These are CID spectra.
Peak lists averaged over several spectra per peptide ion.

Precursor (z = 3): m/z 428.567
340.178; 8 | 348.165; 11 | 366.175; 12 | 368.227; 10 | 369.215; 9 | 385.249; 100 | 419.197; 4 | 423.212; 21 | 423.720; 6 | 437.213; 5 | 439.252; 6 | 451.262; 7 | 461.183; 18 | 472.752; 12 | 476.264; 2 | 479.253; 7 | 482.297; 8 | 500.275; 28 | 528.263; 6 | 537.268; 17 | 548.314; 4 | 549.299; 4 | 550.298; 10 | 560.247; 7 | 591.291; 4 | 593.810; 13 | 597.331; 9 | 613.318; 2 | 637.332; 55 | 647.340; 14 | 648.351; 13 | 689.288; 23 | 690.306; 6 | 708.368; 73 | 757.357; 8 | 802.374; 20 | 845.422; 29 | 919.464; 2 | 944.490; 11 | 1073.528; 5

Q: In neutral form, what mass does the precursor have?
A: With 1.00728 as the proton mass, (m/z − 1.00728) × 3 = 1282.679 Da.

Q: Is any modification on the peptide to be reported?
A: No modifications to list.

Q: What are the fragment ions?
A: 385.25 -> y3; 500.28 -> y4; 637.33 -> y5; 708.37 -> y6; 845.42 -> y7; 423.21 -> y7 2+; 944.49 -> y8; 472.75 -> y8 2+; 1073.53 -> y9; 537.27 -> y9 2+; 593.81 -> y10 2+; 340.18 -> b3; 439.25 -> b4; 647.34 -> b6; 368.23 -> y3-NH3; 528.26 -> y9-H2O 2+; 348.17 -> EVH-H2O internal; 366.18 -> EVH internal; 437.21 -> EVHA internal; 461.18 -> HAHD internal; 479.25 -> IEVH internal; 423.72 -> y7 2+ isotope

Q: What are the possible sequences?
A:
#1 PIEVHAHDPLR [0.99]

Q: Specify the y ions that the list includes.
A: y3, y4, y5, y6, y7, y8, y9 and y10.

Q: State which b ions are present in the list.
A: b3, b4 and b6.

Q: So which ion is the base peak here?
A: Ion y3 is the peak at m/z 385.249: the last 3 residues (PLR), charge 1+.